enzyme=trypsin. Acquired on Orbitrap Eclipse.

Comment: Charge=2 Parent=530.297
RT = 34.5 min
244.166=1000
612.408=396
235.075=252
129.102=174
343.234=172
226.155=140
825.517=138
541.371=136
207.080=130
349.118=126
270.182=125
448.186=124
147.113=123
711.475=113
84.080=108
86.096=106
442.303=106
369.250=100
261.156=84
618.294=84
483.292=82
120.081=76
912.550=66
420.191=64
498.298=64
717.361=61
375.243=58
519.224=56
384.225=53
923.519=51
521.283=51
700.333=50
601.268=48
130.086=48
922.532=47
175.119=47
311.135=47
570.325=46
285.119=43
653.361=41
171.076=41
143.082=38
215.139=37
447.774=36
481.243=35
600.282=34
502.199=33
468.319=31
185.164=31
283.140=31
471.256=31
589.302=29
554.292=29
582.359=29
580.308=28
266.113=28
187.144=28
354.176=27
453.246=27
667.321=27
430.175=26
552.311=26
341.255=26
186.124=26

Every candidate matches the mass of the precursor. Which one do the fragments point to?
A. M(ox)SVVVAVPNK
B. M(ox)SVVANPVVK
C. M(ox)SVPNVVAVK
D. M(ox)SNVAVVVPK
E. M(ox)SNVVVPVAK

Choose D, M(ox)SNVAVVVPK. Matched fragment ions of the b and y series: 5 for A, 6 for B, 4 for C, 15 for D and 8 for E.

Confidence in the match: 0.99
Explained peaks:
ion	m/z
y1 +K	147.113
y2 +P	244.166
y3 +V	343.234
y4 +V	442.303
y5 +V	541.371
y6 +A	612.408
y7 +V	711.475
y8 +N	825.517
y9 +S	912.550
b2 +M(ox)S	235.075
b3 +N	349.118
b4 +V	448.186
b5 +A	519.224
b6 +V	618.294
b7 +V	717.361
y1-H2O	129.102
y1-NH3	130.086
y2-H2O	226.155
y9-H2O^2+	447.774
b2-CH4SO	171.076
b3-CH4SO	285.119
b4-H2O	430.175
b5-NH3	502.199
b6-CH4SO	554.292
b6-H2O	600.282
b6-NH3	601.268
b7-CH4SO	653.361
b7-NH3	700.333
a2	207.080
a4	420.191
precursor-CH4SO^2+	498.298
int VAV	270.182
int VAVV	369.250
int NVAV	384.225
Imm-K-NH3	84.080